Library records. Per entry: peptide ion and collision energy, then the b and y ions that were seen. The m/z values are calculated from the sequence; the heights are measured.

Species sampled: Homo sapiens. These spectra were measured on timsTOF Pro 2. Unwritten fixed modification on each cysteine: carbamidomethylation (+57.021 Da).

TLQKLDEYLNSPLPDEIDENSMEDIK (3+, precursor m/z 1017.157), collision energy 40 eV
343.198	265	b3
375.224	999	y3
471.293	66	b4
496.258	337	b8²⁺
504.266	291	y4
552.800	496	b9²⁺
584.377	258	b5
597.271	337	y10²⁺
609.822	66	b10²⁺
635.307	179	y5
653.338	370	b11²⁺
699.404	165	b6
701.864	278	b12²⁺
722.339	73	y6
758.406	681	b13²⁺
767.833	622	y13²⁺
806.933	522	b14²⁺
824.375	66	y14²⁺
828.446	185	b7
836.382	73	y7
872.901	165	y15²⁺
916.417	430	y16²⁺
928.967	390	b16²⁺
965.424	437	y8
973.438	93	y17²⁺
985.509	304	b17²⁺
991.509	146	b8
1080.451	159	y9
1104.594	423	b9
1164.566	324	b20²⁺
1193.535	139	y10
1218.636	232	b10
1305.668	79	b11
1338.123	337	b23²⁺
1402.721	337	b12
1418.166	79	y24²⁺
1437.605	73	y12
1515.805	66	b13
1534.658	450	y13
1647.742	721	y14

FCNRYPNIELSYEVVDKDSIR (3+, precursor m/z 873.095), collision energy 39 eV
309.682	637	y5²⁺
375.235	834	y3
416.730	999	y7²⁺
466.264	494	y8²⁺
476.708	274	b7²⁺
490.262	812	y4
530.785	560	y9²⁺
533.250	527	b8²⁺
578.250	110	b4
597.772	132	b9²⁺
612.317	472	y10²⁺
618.357	999	y5
654.314	417	b10²⁺
655.833	143	y11²⁺
697.830	790	b11²⁺
733.384	143	y6
741.314	680	b5
776.896	428	y13²⁺
779.361	318	b12²⁺
832.452	230	y7
843.883	121	b13²⁺
893.417	615	b14²⁺
931.521	428	y8
938.986	604	y16²⁺
942.951	220	b15²⁺
952.409	241	b7
1060.563	823	y9
1065.493	285	b8
1098.568	143	y18²⁺
1122.026	340	b18²⁺
1194.536	516	b9
1223.627	230	y10
1307.620	252	b10
1310.659	428	y11
1394.652	516	b11
1423.743	461	y12
1686.758	428	b13

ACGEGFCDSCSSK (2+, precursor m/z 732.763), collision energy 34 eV
232.075	985	b2
418.139	157	b4
481.208	171	y4
568.240	999	y5
622.229	157	b6
683.266	999	y6
843.297	642	y7
990.366	785	y8
1047.387	157	y9
1233.451	599	y11

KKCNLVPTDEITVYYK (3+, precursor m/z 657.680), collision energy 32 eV
372.215	437	b6²⁺
473.239	446	y3
531.271	330	b4
572.308	598	y4
593.300	401	b10²⁺
614.808	999	y10²⁺
644.355	660	b5
673.356	392	y5
743.423	705	b6
1131.557	107	y9
1228.610	526	y10

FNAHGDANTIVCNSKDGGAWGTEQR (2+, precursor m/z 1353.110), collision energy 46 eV
432.220	866	y3
590.289	755	y5
776.369	999	y6
961.449	955	y9
1041.475	488	b10
1140.543	599	b11

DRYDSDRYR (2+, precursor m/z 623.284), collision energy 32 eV
338.182	999	y2
494.283	302	y3
550.226	279	b4
752.285	767	b6
974.433	929	y7

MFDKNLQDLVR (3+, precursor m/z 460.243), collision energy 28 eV
387.271	362	y3
493.293	348	y8²⁺
502.298	796	y4
550.807	782	y9²⁺
624.341	594	y10²⁺
630.357	854	y5
636.281	304	b5
743.441	579	y6
857.484	999	y7
1100.606	145	y9

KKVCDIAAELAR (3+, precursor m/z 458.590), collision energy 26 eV
316.165	567	b5²⁺
356.266	595	b3
359.240	460	y3
372.224	184	y7²⁺
488.283	241	y4
516.296	106	b4
559.320	999	y5
630.357	687	y6
631.323	184	b5
744.407	460	b6
815.444	184	b7
886.482	78	b8

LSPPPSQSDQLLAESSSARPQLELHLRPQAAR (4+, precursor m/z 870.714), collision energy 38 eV
298.176	385	b3
395.229	361	b4
531.320	470	y9²⁺
707.372	253	b7
1073.577	999	y19²⁺
1387.239	530	y25²⁺

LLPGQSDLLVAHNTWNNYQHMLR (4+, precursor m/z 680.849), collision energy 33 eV
288.203	870	y2
556.302	516	y4
631.298	354	y9²⁺
684.361	467	y5
807.373	354	y12²⁺
847.424	693	y6
892.426	387	y14²⁺
948.968	999	y15²⁺
1075.510	161	y8
1106.539	741	y18²⁺
1199.079	725	y20²⁺
1261.589	451	y9

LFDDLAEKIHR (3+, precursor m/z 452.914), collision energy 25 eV
312.178	164	y2
377.222	343	y6²⁺
425.262	522	y3
433.764	358	y7²⁺
491.214	597	b4
491.277	924	y8²⁺
548.791	701	y9²⁺
553.357	209	y4
622.325	924	y10²⁺
682.399	522	y5
753.437	999	y6
866.521	179	y7
1096.575	149	y9